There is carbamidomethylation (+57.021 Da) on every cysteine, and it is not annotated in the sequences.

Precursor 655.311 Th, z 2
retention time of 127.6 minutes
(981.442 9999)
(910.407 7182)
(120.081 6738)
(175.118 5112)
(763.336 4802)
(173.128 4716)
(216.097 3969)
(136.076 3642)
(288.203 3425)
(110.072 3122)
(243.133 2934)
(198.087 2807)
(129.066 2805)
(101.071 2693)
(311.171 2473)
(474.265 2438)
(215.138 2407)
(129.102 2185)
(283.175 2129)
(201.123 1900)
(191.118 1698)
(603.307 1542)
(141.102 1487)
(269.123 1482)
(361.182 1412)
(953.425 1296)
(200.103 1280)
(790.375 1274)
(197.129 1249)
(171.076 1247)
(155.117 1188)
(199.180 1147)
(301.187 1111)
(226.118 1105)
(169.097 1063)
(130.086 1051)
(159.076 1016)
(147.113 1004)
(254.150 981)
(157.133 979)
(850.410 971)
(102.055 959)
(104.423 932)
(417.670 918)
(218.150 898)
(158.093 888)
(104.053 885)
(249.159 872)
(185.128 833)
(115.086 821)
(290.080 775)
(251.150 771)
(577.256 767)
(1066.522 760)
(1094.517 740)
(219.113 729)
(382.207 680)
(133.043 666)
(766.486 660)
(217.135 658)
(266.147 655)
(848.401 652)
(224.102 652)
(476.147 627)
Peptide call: GASIAFCEGEIR [99%]
Mods: only the fixed ones
Elemental formula: C55H88N16O19S
Explained intensity: 64%
Bonds covered: 9 of 11
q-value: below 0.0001
Species: Bordetella bronchiseptica
Observed mass: 1308.607 Da
Order taken from the database: G1-A2, G9-E10
What each peak is:
101.071	a2+
102.055	E immonium
120.081	F immonium
129.066	b2+
133.043	C(cam) immonium
157.133	internal-IA-CO
158.093	y1-NH3+
159.076	internal-AS
173.128	internal-SI-CO
175.118	y1+
185.128	internal-IA
191.118	internal-AF-CO
198.087	b3-H2O+
201.123	internal-SI
215.138	internal-EI-CO
216.097	b3+
219.113	internal-AF
243.133	internal-EI
288.203	y2+
290.080	internal-CE
311.171	b4-H2O+
382.207	b5-H2O+
474.265	y4+
603.307	y5+
763.336	y6+
910.407	y7+
981.442	y8+
1094.517	y9+

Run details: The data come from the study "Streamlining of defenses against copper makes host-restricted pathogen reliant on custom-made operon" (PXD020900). The specimen is from Bordetella bronchiseptica. enzyme=trypsin. Data acquired on Q Exactive.